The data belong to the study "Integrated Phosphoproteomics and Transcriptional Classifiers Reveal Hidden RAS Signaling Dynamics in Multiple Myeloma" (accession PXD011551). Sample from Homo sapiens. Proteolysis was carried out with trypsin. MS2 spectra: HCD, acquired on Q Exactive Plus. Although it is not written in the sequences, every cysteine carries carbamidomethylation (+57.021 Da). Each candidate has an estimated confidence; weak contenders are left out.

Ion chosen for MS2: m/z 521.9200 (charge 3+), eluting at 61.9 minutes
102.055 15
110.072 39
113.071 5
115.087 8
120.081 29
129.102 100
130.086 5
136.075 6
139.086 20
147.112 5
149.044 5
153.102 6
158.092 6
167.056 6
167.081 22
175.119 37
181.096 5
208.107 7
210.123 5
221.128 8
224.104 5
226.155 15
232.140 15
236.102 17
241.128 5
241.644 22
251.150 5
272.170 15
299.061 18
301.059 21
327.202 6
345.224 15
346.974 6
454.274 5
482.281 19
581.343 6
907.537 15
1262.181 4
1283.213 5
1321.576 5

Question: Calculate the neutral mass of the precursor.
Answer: Mass (neutral) 1562.738 Da, computed as (m/z − 1.00728) × 3.

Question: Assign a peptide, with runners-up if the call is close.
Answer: S(+79.97)PS(+79.97)PKPTKVHIGR 99%

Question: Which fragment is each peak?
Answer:
110.072  Imm-H
158.092  y(1)-NH3
167.081  b(2)-H3PO4
175.119  y(1)
232.140  y(2)
241.644  y(4) 2+
327.202  int KPT
345.224  y(3)
454.274  y(8) 2+
482.281  y(4)
581.343  y(5)
907.537  y(8)